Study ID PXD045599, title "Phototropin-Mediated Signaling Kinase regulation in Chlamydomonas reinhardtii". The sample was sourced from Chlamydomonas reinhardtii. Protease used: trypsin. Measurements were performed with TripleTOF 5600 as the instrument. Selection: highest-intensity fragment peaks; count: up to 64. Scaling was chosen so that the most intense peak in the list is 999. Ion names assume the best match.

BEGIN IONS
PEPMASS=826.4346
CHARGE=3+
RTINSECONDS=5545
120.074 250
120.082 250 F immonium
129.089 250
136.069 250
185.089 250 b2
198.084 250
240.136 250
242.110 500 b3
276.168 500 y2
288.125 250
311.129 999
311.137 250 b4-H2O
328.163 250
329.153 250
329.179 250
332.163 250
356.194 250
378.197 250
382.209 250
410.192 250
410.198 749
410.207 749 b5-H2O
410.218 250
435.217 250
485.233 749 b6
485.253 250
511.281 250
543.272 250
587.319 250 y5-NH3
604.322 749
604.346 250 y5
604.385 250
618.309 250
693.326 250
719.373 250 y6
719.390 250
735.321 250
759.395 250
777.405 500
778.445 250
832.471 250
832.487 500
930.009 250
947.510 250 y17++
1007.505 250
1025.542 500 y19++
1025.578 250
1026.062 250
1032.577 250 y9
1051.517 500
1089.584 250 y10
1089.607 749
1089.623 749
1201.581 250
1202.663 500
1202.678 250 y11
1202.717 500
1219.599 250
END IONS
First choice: (ac)-AAGSVGVFATDEKIGSLLDQSITR
Probability: 90%
Mods: acetylation on the N-terminus | Chemical formula: C107H177N29O38 | Calculated monoisotopic mass: 2476.2809 Da | Bond coverage: 11 of 23 | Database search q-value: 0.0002 | Neutral mass: 2476.282 Da | Order taken from the database: A1-A2, S4-V5, F8-K13, S16-L18, Q20-I22, T23-R24